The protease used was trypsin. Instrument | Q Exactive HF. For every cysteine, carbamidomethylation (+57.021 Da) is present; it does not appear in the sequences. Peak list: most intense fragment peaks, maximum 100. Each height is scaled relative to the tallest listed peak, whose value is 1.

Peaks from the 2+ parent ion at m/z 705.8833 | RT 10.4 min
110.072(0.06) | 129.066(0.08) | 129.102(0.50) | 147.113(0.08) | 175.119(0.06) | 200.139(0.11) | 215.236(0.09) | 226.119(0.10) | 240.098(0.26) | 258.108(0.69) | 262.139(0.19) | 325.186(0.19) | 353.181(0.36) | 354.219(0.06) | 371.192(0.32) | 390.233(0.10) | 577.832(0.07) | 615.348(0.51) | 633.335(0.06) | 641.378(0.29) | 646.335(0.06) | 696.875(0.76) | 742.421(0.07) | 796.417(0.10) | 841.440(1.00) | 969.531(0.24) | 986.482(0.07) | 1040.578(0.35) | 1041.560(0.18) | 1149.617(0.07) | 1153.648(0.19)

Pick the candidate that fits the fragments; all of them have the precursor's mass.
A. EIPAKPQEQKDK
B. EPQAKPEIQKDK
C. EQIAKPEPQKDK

Option C: EQIAKPEPQKDK. Matched b and y ion counts: 4 for A, 4 for B and 12 for C.

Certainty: near certain
Fragment ions: 147.113 y1 | 262.139 y2 | 390.233 y3 | 615.348 y5 | 841.440 y7 | 969.531 y8 | 1040.578 y9 | 1153.648 y10 | 258.108 b2 | 371.192 b3 | 796.417 b7 | 1149.617 b10 | 129.102 y1-H2O | 240.098 b2-H2O | 353.181 b3-H2O | 325.186 b6-H2O²⁺ | 696.875 precursor-H2O²⁺ | 200.139 AK internal | 226.119 PQ internal